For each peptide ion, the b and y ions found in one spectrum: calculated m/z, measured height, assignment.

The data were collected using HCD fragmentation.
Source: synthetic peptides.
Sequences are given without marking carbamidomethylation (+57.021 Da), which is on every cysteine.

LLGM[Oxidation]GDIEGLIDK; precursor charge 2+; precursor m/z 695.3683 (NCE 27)
147.113|8.3% "y_1"
227.175|35.7% "b_2"
262.140|20.1% "y_2"
284.197|15.5% "b_3"
375.224|15.1% "y_3"
431.232|11.0% "b_4"
488.308|2.4% "y_4"
545.329|18.8% "y_5"
553.774|10.9% "y_10++"
582.284|29.6% "y_11++"
603.281|5.1% "b_6"
638.826|36.4% "y_12++"
674.372|19.8% "y_6"
716.365|2.2% "b_7"
787.456|14.6% "y_7"
845.407|3.1% "b_8"
902.483|13.3% "y_8"
959.504|60.0% "y_9"
1015.513|6.6% "b_10"
1106.540|13.6% "y_10"
1128.597|2.3% "b_11"
1163.561|100.0% "y_11"
1243.624|2.9% "b_12"
1276.645|5.5% "y_12"

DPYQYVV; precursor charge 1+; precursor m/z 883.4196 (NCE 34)
118.086|1.3% "y_1"
213.087|57.5% "b_2"
217.155|5.3% "y_2"
376.150|77.8% "b_3"
380.218|1.2% "y_3"
504.209|100.0% "b_4"
508.277|1.1% "y_4"
667.272|44.3% "b_5"
766.341|6.4% "b_6"

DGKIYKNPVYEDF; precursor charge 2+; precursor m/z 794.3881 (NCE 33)
166.086|100.0% "y_1"
173.056|8.0% "b_2"
281.113|81.6% "y_2"
301.151|66.8% "b_3"
410.156|10.1% "y_3"
410.222|5.2% "b_7++"
414.235|98.2% "b_4"
458.748|22.1% "b_8++"
508.282|9.4% "b_9++"
573.219|17.9% "y_4"
577.298|45.5% "b_5"
589.814|4.5% "b_10++"
654.335|6.5% "b_11++"
705.393|18.1% "b_6"
711.849|9.7% "b_12++"
769.340|32.8% "y_6"
819.436|24.8% "b_7"
883.383|4.4% "y_7"
916.489|4.7% "b_8"
1011.478|7.8% "y_8"
1015.557|27.5% "b_9"
1174.542|9.9% "y_9"
1178.620|6.6% "b_10"
1287.626|4.5% "y_10"
1307.663|3.0% "b_11"

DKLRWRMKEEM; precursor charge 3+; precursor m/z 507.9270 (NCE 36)
150.058|100.0% "y_1"
244.129|5.2% "b_2"
257.161|1.7% "b_4++"
279.101|1.5% "y_2"
357.213|2.7% "b_3"
428.251|12.2% "b_6++"
493.771|5.0% "b_7++"
513.314|2.3% "b_4"
536.238|1.2% "y_4"
557.819|20.6% "b_8++"
622.340|22.6% "b_9++"
639.826|9.4% "y_9++"
686.861|33.0% "b_10++"
703.873|0.9% "y_10++"
855.495|1.3% "b_6"
986.535|0.9% "b_7"

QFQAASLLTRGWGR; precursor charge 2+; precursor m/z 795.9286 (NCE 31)
175.119|100.0% "y_1"
276.134|48.5% "b_2"
404.193|49.7% "b_3"
475.241|86.1% "y_4"
558.812|14.5% "b_10++"
558.817|14.5% "y_10++"
658.365|48.2% "y_12++"
732.390|48.4% "y_6"
1116.616|48.5% "b_10"
1116.627|48.5% "y_10"
1187.664|20.9% "y_11"
1315.723|19.5% "y_12"
1416.738|21.4% "b_13"

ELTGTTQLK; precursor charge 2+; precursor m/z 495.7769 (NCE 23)
147.113|28.1% "y_1"
243.134|41.8% "b_2"
260.197|13.0% "y_2"
344.182|8.4% "b_3"
374.714|69.6% "y_7++"
388.255|8.4% "y_3"
401.203|3.0% "b_4"
489.303|31.1% "y_4"
590.351|25.7% "y_5"
647.372|82.7% "y_6"
748.420|100.0% "y_7"

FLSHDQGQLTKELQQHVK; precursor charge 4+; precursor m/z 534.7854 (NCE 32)
147.113|29.0% "y_1"
246.181|6.6% "y_2"
261.160|12.9% "b_2"
383.240|5.5% "y_3"
441.246|4.1% "y_7++"
505.293|13.4% "y_8++"
555.817|30.3% "y_9++"
596.983|34.5% "y_15+++"
612.359|35.9% "y_10++"
625.994|100.0% "y_16+++"
639.357|6.3% "y_5"
663.689|41.7% "y_17+++"
664.010|35.9% "b_17+++"
704.899|17.0% "y_12++"
752.441|18.8% "y_6"
768.928|5.6% "y_13++"
785.358|5.2% "b_7"
826.442|31.1% "y_14++"
881.484|32.2% "y_7"
1009.579|6.7% "y_8"

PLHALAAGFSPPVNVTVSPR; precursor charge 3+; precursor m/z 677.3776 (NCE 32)
175.119|4.2% "y_1"
211.144|5.9% "b_2"
272.172|3.0% "y_2"
337.703|6.7% "b_7++"
348.203|5.7% "b_3"
359.204|7.1% "y_3"
366.214|2.1% "b_8++"
419.240|7.4% "b_4"
458.272|4.7% "y_4"
483.264|3.6% "b_10++"
484.780|7.4% "y_9++"
531.790|2.8% "b_11++"
532.324|8.1% "b_5"
533.306|100.0% "y_10++"
559.320|21.9% "y_5"
576.822|1.3% "y_11++"
603.361|9.4% "b_6"
629.851|1.2% "b_13++"
658.388|7.8% "y_6"
674.398|9.1% "b_7"
736.406|1.7% "b_15++"
772.431|18.6% "y_7"
871.500|7.4% "y_8"
878.488|9.0% "b_9"
965.520|14.1% "b_10"
968.552|32.2% "y_9"
1065.605|14.8% "y_10"
1152.637|1.9% "y_11"